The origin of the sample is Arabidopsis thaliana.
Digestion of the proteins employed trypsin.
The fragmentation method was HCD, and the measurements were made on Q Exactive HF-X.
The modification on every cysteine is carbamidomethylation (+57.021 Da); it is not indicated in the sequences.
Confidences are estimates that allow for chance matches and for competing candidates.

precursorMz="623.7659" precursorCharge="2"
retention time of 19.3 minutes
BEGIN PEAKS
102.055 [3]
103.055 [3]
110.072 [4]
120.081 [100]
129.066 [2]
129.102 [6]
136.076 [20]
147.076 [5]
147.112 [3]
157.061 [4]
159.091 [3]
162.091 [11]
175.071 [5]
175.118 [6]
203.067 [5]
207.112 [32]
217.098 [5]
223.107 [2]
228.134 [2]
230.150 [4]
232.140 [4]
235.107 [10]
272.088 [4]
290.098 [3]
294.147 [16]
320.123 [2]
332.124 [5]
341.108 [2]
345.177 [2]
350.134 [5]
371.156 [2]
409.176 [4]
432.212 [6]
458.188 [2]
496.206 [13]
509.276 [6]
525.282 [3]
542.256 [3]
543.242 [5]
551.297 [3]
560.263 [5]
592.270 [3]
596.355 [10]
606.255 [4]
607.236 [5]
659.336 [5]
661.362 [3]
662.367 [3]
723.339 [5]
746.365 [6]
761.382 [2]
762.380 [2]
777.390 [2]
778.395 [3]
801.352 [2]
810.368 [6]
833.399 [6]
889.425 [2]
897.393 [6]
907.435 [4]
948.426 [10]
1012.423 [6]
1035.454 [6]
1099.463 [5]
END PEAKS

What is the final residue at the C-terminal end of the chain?
Lysine (K)

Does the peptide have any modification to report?
Yes, record oxidation on M10.

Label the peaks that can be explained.
y1 at 147.112, y2 at 294.147, y3 at 409.176, y4 at 496.206, y6 at 723.339, y7 at 810.368, y8 at 897.393, y9 at 1012.423, y10 at 1099.463, b2 at 235.107, b3 at 350.134, y1-H2O at 129.102, y2-CH4SO at 230.150, y3-CH4SO at 345.177, y5-CH4SO at 560.263, y5-H2O at 606.255, y5-NH3 at 607.236, y6-CH4SO at 659.336, y7-CH4SO at 746.365, y8-CH4SO at 833.399, y9-CH4SO at 948.426, y10-CH4SO at 1035.454, b2-H2O at 217.098, b3-H2O at 332.124, a2 at 207.112, int. SS-CO at 147.076, int. SS-H2O at 157.061, int. SS at 175.071, int. SD at 203.067, int. VQ at 228.134, int. SDS-H2O at 272.088, int. SDS at 290.098, immonium F at 120.081

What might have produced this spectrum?
1) FSDSSVQSDM[Oxidation]K (confident, 99%)

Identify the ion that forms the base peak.
m/z 120.081 is due to immonium F, that is, the immonium ion of phenylalanine.

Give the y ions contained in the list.
y1, y2, y3, y4, y6, y7, y8, y9 and y10.